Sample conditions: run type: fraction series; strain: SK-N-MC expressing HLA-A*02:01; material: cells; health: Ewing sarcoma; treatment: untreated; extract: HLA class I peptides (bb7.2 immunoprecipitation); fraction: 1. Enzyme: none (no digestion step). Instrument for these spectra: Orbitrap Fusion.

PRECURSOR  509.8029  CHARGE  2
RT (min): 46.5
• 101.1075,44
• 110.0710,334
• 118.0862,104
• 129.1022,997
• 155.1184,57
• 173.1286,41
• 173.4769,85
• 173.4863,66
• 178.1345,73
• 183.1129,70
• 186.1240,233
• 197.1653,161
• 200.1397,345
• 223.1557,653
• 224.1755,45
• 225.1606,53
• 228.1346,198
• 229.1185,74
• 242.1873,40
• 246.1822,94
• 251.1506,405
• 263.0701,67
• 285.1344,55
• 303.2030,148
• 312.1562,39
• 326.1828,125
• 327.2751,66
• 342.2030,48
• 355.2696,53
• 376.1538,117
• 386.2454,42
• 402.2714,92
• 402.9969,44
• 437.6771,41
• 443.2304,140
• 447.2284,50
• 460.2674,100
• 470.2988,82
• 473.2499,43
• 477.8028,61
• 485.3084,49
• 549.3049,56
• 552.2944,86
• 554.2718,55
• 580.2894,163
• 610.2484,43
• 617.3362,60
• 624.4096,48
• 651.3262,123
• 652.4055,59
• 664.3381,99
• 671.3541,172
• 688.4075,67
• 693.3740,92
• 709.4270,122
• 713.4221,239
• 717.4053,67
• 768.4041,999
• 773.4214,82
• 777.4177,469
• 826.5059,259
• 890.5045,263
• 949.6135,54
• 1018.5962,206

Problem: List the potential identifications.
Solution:
1. KLLDM(+15.99)VGKV [confident]

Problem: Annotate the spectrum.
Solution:
101.1075: a1
118.0862: y1
224.1755: b2-H2O
225.1606: b2-NH3
242.1873: b2
246.1822: y2
303.2030: y3
327.2751: a3
355.2696: b3
402.2714: y4
470.2988: b4
477.8028: parent-CH4SO++
485.3084: y5-CH4SO
549.3049: y5
617.3362: b5
652.4055: b6-CH4SO
664.3381: y6
709.4270: b7-CH4SO
713.4221: y7-CH4SO
773.4214: b7
777.4177: y7
826.5059: y8-CH4SO
890.5045: y8
1018.5962: parent
Further peaks fit a co-eluting peptide: HLPPTFHAV (2+), giving b2 251.1506, y3 326.1828, y4 473.2499, y6 671.3541, b6 693.3740, y7 768.4041